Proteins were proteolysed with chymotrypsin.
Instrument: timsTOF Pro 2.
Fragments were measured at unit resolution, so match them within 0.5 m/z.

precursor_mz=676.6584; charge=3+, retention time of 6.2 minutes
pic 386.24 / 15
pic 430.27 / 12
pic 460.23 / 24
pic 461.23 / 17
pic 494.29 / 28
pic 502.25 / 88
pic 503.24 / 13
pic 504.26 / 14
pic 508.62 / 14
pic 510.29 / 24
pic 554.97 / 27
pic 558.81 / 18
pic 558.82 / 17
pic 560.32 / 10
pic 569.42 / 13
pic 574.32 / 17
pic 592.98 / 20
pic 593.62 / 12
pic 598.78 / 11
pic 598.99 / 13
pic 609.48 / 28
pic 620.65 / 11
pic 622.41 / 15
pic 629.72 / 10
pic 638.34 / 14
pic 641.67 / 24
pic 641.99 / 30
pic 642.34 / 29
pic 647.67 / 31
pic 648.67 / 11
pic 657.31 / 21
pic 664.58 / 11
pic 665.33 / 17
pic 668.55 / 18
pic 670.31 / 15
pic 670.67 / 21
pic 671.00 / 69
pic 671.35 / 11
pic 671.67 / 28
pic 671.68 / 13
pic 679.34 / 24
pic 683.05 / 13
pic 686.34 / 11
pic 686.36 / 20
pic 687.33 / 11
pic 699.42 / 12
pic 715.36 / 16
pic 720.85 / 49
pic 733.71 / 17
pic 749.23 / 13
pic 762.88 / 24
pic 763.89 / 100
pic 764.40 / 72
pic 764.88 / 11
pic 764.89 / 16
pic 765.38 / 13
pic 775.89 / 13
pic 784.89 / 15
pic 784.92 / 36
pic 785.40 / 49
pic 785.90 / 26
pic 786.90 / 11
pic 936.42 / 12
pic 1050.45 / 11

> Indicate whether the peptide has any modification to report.
No, none to report.

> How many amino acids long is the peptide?
Peptide length = 17 residues.

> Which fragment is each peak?
460.23: y4 | 494.29: y8^2 | 558.81: y9^2 +E | 715.36: y12^2 +SPE | 763.89: y13^2 +P | 936.42: y16^2 +ETD | 502.25: b4 | 686.36: b6 +PS | 720.85: b12^2 | 784.92: b13^2 +K | 671.00: precursor-H2O^3 | 503.24: b4+i | 687.33: b6+i

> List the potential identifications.
RETDPSPEERDKKPQES (0.99)

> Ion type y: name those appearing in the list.
y4, y8, y9, y12, y13 and y16.